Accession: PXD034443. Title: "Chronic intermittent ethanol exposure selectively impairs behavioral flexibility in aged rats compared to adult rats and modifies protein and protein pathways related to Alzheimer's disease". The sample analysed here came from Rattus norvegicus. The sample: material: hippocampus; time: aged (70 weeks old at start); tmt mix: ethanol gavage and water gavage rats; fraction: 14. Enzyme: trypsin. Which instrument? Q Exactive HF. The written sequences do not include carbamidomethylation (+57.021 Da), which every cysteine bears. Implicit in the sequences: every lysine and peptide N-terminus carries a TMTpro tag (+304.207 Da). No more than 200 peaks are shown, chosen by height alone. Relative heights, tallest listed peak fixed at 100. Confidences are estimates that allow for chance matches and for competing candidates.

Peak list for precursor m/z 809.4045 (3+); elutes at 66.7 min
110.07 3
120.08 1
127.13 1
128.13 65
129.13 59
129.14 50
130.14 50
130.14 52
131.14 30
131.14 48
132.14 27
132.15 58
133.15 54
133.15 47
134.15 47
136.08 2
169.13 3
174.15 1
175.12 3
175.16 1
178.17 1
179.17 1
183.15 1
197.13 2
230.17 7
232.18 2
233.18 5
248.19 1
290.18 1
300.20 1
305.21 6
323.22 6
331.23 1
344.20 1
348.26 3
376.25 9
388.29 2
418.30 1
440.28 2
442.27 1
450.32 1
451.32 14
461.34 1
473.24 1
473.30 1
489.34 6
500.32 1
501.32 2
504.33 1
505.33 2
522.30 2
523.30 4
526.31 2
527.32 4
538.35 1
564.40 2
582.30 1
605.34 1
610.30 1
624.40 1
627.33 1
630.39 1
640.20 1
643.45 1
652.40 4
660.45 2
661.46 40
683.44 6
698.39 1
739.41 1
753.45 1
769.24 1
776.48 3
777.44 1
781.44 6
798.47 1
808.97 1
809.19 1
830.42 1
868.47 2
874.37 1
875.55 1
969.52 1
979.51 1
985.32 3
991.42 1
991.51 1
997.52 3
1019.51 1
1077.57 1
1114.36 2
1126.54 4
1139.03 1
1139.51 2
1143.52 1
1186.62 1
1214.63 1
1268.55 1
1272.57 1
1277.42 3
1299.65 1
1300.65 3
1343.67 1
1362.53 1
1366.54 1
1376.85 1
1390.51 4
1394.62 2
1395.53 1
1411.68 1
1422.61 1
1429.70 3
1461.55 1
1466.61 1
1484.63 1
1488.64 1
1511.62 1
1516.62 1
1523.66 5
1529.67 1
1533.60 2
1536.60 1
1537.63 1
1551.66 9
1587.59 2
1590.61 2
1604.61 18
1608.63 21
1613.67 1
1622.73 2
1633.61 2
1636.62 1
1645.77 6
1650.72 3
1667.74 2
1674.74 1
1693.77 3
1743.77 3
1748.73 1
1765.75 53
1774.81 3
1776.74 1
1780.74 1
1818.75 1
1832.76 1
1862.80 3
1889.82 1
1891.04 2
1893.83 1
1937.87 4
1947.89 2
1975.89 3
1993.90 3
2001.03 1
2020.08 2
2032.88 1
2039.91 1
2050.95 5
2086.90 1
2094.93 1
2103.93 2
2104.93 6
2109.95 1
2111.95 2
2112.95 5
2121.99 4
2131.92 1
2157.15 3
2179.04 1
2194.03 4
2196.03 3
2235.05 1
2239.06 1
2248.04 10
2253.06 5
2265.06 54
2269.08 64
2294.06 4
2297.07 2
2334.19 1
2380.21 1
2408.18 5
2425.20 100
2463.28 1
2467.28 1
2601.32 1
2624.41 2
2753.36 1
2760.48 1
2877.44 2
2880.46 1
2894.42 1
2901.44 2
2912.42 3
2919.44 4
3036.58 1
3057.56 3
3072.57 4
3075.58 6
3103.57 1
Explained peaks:
y1: 451.32
y2: 564.40
y3: 661.46
y3++: 331.23
y4: 776.48
y5: 875.55
y8: 1300.65
y9: 1429.70
y11: 1645.77
y12: 1774.81
y13: 1937.87
y14: 2050.95
b1: 376.25
b2: 489.34
b3: 652.40
b4: 781.44
b5: 868.47
b6: 997.52
b10: 1551.66
b11: 1650.72
b12: 1765.75
b13: 1862.80
b14: 1975.89
y3-H2O: 643.45
y9-H2O: 1411.68
b6-H2O: 979.51
b12-NH3: 1748.73
a1: 348.26
a2: 461.34
a3: 624.40
a4: 753.45
a6: 969.52
a10: 1523.66
a11: 1622.73
a14: 1947.89
immonium Y: 136.08
cleaved tag: 305.21
tag reporter: 127.13
tag reporter: 128.13
tag reporter: 129.13
tag reporter: 129.14
tag reporter: 130.14
tag reporter: 130.14
tag reporter: 131.14
tag reporter: 131.14
tag reporter: 132.14
tag reporter: 132.15
tag reporter: 133.15
tag reporter: 133.15
tag reporter: 134.15
Match: ALYESEENCEVDPIK with a sodium ion in place of a proton (+21.982 Da) (unlocalised) - high
Measured neutral mass: 2425.192 Da